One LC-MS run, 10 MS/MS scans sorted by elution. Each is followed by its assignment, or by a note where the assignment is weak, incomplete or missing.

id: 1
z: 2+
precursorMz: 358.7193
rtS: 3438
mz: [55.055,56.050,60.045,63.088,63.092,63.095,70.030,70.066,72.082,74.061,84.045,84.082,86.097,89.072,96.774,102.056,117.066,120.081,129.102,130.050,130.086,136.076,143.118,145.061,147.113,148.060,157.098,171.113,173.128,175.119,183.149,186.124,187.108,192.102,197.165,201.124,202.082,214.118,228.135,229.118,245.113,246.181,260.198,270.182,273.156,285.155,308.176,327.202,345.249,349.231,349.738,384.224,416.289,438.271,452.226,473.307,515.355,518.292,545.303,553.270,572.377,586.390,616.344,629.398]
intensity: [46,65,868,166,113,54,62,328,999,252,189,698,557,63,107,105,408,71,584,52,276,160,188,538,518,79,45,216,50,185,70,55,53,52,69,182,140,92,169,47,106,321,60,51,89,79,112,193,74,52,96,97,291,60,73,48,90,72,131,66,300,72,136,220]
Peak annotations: 147.113 -> y1+; 246.181 -> y2+; 345.249 -> y3+; 416.289 -> y4+; 515.355 -> y5+; 572.377 -> y6+; 629.398 -> y7+; 145.061 -> b2+; 202.082 -> b3+; 129.102 -> y1-H2O+; 130.086 -> y1-NH3+; 60.045 -> a1+; 117.066 -> a2+; 143.118 -> int. VA-CO; 157.098 -> int. GV; 171.113 -> int. VA; 214.118 -> int. GGV; 228.135 -> int. GVA; 270.182 -> int. VAV; 285.155 -> int. GGVA; 327.202 -> int. GVAV; 72.082 -> immonium V; 84.082 -> immonium K-NH3
Peptide matches:
1. SGGVAVVK (confident, 99%)
PTMs: none
Formula: C31H57N9O10
Bond coverage: 7 of 7
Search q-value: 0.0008
Specificity: one end was not made by the enzyme

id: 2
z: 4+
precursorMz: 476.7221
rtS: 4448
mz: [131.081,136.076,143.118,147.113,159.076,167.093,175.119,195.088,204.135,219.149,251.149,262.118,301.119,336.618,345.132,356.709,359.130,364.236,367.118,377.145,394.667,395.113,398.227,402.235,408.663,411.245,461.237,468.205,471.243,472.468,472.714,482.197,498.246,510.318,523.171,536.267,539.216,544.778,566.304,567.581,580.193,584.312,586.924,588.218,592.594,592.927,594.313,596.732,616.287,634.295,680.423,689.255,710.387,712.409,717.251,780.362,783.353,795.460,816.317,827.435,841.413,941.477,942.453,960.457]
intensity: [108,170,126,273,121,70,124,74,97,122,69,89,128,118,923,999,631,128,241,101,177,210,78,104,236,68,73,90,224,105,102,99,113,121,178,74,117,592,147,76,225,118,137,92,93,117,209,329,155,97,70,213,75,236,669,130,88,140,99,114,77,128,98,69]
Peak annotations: 147.113 -> y1+; 204.135 -> y2+; 402.235 -> y4+; 712.409 -> y7+; 356.709 -> y7++; 827.435 -> y8+; 941.477 -> y9+; 471.243 -> y9++; 544.778 -> y10++; 594.313 -> y11++; 461.237 -> y13+++; 395.113 -> b4+; 523.171 -> b5+; 580.193 -> b6+; 717.251 -> b7+; 359.130 -> b7++; 816.317 -> b8+; 408.663 -> b8++; 482.197 -> b9++; 539.216 -> b10++; 596.732 -> b11++; 567.581 -> b16+++; 536.267 -> y10-NH3++; 588.218 -> b11-NH3++; 367.118 -> a4+; 689.255 -> a7+; 472.468 -> precursor-NH3++++; 131.081 -> int. TG-CO; 159.076 -> int. TG; 167.093 -> int. GH-CO; 195.088 -> int. GH; 262.118 -> int. FN; 377.145 -> int. FND; 498.246 -> int. HVFN
Peptide matches:
1. C[Pyro-carbamidomethyl]GGHQGHVFNDGPRPTGK (leaning, 70%)
2. none of these (doubtful, 30%)

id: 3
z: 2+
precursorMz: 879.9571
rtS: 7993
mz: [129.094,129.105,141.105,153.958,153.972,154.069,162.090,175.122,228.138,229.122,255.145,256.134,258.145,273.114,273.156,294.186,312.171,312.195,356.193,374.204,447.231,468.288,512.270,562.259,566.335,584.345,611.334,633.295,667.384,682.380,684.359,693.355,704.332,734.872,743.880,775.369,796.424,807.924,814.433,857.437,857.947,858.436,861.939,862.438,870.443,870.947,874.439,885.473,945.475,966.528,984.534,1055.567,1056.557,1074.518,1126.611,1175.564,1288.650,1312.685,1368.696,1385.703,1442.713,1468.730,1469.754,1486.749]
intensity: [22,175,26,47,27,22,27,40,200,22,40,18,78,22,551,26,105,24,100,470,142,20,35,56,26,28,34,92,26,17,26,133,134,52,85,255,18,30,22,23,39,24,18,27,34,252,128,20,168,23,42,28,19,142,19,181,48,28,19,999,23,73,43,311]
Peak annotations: 447.231 -> y4+; 562.259 -> y5+; 633.295 -> y6+; 704.332 -> y7+; 775.369 -> y8+; 874.439 -> y9+; 945.475 -> y10+; 1074.518 -> y11+; 1175.564 -> y12+; 1288.650 -> y13+; 1385.703 -> y14+; 693.355 -> y14++; 1486.749 -> y15+; 743.880 -> y15++; 273.156 -> b2+; 374.204 -> b3+; 584.345 -> b5+; 814.433 -> b7+; 885.473 -> b8+; 984.534 -> b9+; 1055.567 -> b10+; 1126.611 -> b11+; 1312.685 -> b13+; 1468.730 -> y15-H2O+; 734.872 -> y15-H2O++; 255.145 -> b2-H2O+; 356.193 -> b3-H2O+; 566.335 -> b5-H2O+; 667.384 -> b6-H2O+; 796.424 -> b7-H2O+; 966.528 -> b9-H2O+; 870.947 -> precursor-H2O++; 512.270 -> int. PLTEA
Peptide matches:
1. SK[Carbamidomethyl]TPLTEAVAAADSQGR (leaning, 65%)
2. none of these (doubtful, 35%)

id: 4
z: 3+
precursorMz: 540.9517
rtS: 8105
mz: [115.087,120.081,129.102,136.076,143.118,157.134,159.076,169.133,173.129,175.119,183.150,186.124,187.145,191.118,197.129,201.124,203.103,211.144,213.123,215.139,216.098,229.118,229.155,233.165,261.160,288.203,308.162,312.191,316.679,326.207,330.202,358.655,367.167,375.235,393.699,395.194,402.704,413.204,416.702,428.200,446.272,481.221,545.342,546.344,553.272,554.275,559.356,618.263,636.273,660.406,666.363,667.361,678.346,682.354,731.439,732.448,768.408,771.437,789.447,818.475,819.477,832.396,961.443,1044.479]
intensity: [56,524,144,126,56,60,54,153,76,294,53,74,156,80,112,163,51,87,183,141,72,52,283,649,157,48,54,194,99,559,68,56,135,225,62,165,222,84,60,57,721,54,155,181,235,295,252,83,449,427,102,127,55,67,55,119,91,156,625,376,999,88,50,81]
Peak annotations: 175.119 -> y1+; 288.203 -> y2+; 375.235 -> y3+; 446.272 -> y4+; 559.356 -> y5+; 660.406 -> y6+; 789.447 -> y7+; 636.273 -> b6+; 367.167 -> b7++; 832.396 -> b8+; 416.702 -> b8++; 961.443 -> b9+; 481.221 -> b9++; 771.437 -> y7-H2O+; 667.361 -> y12-H2O++; 618.263 -> b6-H2O+; 358.655 -> b7-NH3++; 1044.479 -> b10-H2O+
Peptide matches:
1. DGPTHQPVETLASLR (leaning, 65%)
2. DGPTHQPVETIASLR (doubtful, 30%)

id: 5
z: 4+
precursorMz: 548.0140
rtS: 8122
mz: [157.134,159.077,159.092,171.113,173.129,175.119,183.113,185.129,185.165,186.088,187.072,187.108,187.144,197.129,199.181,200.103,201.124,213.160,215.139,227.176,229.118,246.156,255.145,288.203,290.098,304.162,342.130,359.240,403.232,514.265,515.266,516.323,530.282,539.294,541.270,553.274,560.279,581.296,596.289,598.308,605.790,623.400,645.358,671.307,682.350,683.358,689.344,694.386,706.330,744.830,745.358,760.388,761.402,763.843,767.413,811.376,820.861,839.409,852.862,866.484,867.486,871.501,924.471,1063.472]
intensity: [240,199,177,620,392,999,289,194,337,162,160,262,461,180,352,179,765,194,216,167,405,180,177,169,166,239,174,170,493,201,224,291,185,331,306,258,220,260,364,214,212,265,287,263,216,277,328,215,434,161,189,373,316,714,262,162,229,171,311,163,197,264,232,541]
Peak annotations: 175.119 -> y1+; 598.308 -> y5+; 200.103 -> y5+++; 541.270 -> y10++; 605.790 -> y11++; 671.307 -> y12++; 744.830 -> y13++; 852.862 -> y15++; 706.330 -> y19+++; 171.113 -> b2+; 820.861 -> y15-CH4SO++
Peptide matches:
1. AVVTLSEM[Oxidation]MEAGAHFGHQTR selected as M+1 (leaning, 75%)
2. AVVTLSEMM[Oxidation]EAGAHFGHQTR selected as M+1 (doubtful, 10%)

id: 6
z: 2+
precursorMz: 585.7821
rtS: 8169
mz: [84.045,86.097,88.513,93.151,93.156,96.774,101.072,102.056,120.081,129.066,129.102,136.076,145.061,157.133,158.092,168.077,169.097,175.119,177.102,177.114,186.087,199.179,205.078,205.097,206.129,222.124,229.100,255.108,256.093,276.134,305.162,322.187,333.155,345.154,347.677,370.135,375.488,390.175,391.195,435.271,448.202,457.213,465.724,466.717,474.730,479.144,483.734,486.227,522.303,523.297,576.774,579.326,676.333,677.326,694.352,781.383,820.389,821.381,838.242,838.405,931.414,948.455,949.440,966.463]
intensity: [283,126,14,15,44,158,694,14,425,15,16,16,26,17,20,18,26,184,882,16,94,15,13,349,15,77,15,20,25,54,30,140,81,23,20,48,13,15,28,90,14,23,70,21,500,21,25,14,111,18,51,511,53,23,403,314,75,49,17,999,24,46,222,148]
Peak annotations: 175.119 -> y1+; 322.187 -> y2+; 435.271 -> y3+; 522.303 -> y4+; 579.326 -> y5+; 694.352 -> y6+; 347.677 -> y6++; 781.383 -> y7+; 391.195 -> y7++; 838.405 -> y8+; 966.463 -> y9+; 483.734 -> y9++; 205.097 -> b2+; 333.155 -> b3+; 390.175 -> b4+; 158.092 -> y1-NH3+; 677.326 -> y6-NH3+; 820.389 -> y8-H2O+; 821.381 -> y8-NH3+; 948.455 -> y9-H2O+; 949.440 -> y9-NH3+; 474.730 -> y9-H2O++; 177.102 -> a2+; 305.162 -> a3+; 576.774 -> precursor-H2O++; 145.061 -> int. GS; 186.087 -> int. QG; 276.134 -> int. FQ; 84.045 -> immonium Q-NH3; 86.097 -> immonium L/I; 101.072 -> immonium Q; 120.081 -> immonium F
Peptide matches:
1. GFQGSN[Deamidated]GSLFR (confident, 99%)
PTMs: deamidation on N6
Formula: C51H75N15O17
Bond coverage: 9 of 10
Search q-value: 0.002

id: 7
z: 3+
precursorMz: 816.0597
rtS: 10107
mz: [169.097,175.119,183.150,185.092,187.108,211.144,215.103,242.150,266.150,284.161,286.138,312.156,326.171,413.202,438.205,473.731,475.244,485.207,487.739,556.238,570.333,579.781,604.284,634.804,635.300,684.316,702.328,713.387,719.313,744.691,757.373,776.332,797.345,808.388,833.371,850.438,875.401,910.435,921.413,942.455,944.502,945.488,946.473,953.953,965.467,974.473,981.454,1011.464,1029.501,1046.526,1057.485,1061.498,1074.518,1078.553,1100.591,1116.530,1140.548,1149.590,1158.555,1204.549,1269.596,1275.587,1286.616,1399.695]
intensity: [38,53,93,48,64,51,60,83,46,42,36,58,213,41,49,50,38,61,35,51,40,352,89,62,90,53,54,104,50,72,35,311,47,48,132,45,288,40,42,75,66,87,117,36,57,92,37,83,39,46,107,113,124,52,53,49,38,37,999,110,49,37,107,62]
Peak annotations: 175.119 -> y1+; 475.244 -> y3+; 604.284 -> y4+; 719.313 -> y5+; 776.332 -> y6+; 875.401 -> y7+; 438.205 -> y7++; 974.473 -> y8+; 487.739 -> y8++; 1061.498 -> y9+; 1158.555 -> y10+; 579.781 -> y10++; 1286.616 -> y11+; 1399.695 -> y12+; 910.435 -> y16++; 953.953 -> y17++; 1011.464 -> y18++; 1116.530 -> y20++; 744.691 -> y20+++; 215.103 -> b2+; 312.156 -> b3+; 1140.548 -> y10-H2O+; 1269.596 -> y11-NH3+; 634.804 -> y11-H2O++; 635.300 -> y11-NH3++; 187.108 -> a2+; 284.161 -> a3+; 183.150 -> int. PL-CO; 185.092 -> int. PS; 211.144 -> int. PL; 242.150 -> int. LQ; 326.171 -> int. DPL; 413.202 -> int. PLDS
Peptide matches:
1. VDPLDSTSTMLQPSVVGDEHYR (confident, 99%)
PTMs: none
Formula: C104H164N28O38S
Bond coverage: 16 of 21
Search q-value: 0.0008
Specificity: one end was not made by the enzyme

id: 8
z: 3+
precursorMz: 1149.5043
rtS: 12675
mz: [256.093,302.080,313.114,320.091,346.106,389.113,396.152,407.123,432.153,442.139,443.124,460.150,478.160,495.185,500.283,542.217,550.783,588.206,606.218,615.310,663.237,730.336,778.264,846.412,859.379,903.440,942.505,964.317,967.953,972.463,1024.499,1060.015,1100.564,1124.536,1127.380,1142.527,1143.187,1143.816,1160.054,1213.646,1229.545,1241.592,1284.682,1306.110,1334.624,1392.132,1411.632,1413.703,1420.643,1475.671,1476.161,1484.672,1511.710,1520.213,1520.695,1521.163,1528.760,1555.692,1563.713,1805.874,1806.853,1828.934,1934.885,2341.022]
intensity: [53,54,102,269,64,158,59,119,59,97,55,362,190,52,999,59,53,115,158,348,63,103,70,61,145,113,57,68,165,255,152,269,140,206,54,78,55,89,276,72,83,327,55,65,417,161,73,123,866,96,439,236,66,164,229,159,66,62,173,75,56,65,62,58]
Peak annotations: 500.283 -> y4+; 615.310 -> y5+; 1528.760 -> y13+; 846.412 -> y14++; 1805.874 -> y15+; 903.440 -> y15++; 1934.885 -> y16+; 967.953 -> y16++; 1024.499 -> y17++; 1060.015 -> y18++; 1124.536 -> y19++; 1160.054 -> y20++; 1241.592 -> y21++; 1306.110 -> y22++; 1334.624 -> y23++; 1392.132 -> y24++; 1511.710 -> y13-NH3+
Peptide matches:
1. DGMSAQ[Deamidated]ADGEYAEALENYQEALTLEEDPIDR selected as M+2 (tentative, 55%)
2. DGMSAQADGEYAEALENYQEALTLEEDPIDR selected as M+3 (doubtful, 35%)

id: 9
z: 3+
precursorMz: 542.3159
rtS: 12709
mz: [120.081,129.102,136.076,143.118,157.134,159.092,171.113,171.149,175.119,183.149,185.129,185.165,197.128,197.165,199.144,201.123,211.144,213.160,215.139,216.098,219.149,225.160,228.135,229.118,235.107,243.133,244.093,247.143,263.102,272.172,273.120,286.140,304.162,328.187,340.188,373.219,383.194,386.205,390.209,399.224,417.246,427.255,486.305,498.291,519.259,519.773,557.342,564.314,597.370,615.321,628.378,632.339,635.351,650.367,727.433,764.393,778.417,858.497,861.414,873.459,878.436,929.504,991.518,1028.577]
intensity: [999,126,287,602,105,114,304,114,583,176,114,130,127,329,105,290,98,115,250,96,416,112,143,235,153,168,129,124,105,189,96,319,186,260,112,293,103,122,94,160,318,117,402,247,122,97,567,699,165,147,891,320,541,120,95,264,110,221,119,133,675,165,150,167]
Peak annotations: 175.119 -> y1+; 272.172 -> y2+; 373.219 -> y3+; 486.305 -> y4+; 557.342 -> y5+; 628.378 -> y6+; 929.504 -> y9+; 1028.577 -> y10+; 171.113 -> b2+; 286.140 -> b3+; 399.224 -> b4+; 498.291 -> b5+; 143.118 -> a2+; 328.187 -> int. VDI; 427.255 -> int. VDIV
Peptide matches:
1. AVDIVVVDSVAALTPR (leaning, 80%)
2. AVDLVVVDSVAALTPR (doubtful, 15%)

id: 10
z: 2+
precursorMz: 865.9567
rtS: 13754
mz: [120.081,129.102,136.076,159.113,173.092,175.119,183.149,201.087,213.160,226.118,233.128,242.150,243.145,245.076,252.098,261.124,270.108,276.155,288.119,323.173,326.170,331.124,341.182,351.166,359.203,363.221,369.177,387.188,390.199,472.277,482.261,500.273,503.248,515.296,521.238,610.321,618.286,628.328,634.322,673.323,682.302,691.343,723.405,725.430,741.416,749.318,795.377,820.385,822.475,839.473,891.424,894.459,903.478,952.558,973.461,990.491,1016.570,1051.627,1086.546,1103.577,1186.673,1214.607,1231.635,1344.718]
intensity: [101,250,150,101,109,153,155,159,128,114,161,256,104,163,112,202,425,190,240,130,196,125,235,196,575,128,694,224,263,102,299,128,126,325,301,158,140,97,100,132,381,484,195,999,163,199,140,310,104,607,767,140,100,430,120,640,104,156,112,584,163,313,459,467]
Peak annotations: 276.155 -> y2+; 390.199 -> y3+; 521.238 -> y4+; 634.322 -> y5+; 691.343 -> y6+; 820.385 -> y7+; 891.424 -> y8+; 990.491 -> y9+; 1103.577 -> y10+; 1231.635 -> y11+; 1344.718 -> y12+; 201.087 -> b2+; 288.119 -> b3+; 387.188 -> b4+; 500.273 -> b5+; 628.328 -> b6+; 741.416 -> b7+; 973.461 -> y9-NH3+; 1086.546 -> y10-NH3+; 1214.607 -> y11-NH3+; 270.108 -> b3-H2O+; 369.177 -> b4-H2O+; 482.261 -> b5-H2O+; 610.321 -> b6-H2O+; 723.405 -> b7-H2O+; 822.475 -> b8-H2O+; 173.092 -> a2+; 472.277 -> a5+; 213.160 -> int. VL; 242.150 -> int. LQ; 243.145 -> int. NK
Peptide matches:
1. EASVLQLVAEGLMNKE (confident, 99%)
PTMs: none
Formula: C74H127N19O26S
Bond coverage: 13 of 15
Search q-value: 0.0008
Specificity: one end was not made by the enzyme

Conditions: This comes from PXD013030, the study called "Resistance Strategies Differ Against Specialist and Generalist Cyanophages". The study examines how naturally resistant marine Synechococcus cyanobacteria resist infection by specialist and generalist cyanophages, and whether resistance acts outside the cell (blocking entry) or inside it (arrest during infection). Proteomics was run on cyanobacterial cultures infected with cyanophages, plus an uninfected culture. Recorded for this sample: organism: Synechococcus; treatment: cyanophage infection. Protease: trypsin. Tandem mass spectra were obtained on Q Exactive by means of HCD fragmentation.